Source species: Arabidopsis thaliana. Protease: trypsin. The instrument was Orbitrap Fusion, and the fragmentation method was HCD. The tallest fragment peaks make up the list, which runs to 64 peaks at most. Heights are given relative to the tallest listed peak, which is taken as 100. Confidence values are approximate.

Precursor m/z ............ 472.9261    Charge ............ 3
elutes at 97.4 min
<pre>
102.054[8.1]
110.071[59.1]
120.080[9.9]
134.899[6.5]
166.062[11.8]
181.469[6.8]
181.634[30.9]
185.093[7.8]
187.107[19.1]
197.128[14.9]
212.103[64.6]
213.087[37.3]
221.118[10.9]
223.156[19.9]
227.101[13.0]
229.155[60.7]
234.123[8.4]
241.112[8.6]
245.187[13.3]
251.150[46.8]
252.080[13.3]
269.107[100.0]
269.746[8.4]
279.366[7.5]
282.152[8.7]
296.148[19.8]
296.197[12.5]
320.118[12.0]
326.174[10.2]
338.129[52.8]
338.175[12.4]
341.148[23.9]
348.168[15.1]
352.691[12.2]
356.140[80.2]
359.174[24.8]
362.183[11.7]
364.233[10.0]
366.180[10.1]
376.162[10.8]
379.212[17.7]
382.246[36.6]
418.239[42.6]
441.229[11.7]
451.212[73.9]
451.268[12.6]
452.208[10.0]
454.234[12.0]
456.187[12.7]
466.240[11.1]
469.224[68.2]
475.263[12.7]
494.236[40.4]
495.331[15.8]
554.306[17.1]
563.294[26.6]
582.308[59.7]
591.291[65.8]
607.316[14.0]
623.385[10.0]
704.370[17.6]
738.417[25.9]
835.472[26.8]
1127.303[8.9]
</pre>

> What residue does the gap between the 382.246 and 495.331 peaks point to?
Subtraction gives 113.085, which matches the residue mass of leucine or isoleucine (L/I) (113.084).

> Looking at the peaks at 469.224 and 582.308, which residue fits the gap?
The separation is 113.084, consistent with leucine or isoleucine (L/I) at residue mass 113.084.

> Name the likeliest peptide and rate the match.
{"MHSLLPDQLHIL": "very high, 99%"}

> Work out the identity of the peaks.
245.187  y2
382.246  y3
495.331  y4
623.385  y5
738.417  y6
835.472  y7
418.239  y7^2
269.107  b2
356.140  b3
469.224  b4
582.308  b5
364.233  y3-18
338.129  b3-18
451.212  b4-18
241.112  a2
441.229  a4
185.093  internal PD-28
213.087  internal PD
223.156  internal LH-28
251.150  internal LH
326.174  internal LPD
341.148  internal PDQ
379.212  internal QLH
451.268  internal HSLL
454.234  internal LPDQ
494.236  internal DQLH
591.291  internal PDQLH
110.071  imm. H

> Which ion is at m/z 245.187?
Assignment for m/z 245.187: y2, i.e. the last 2 residues (IL), charge 1+.

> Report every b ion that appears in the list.
b2, b3, b4 and b5.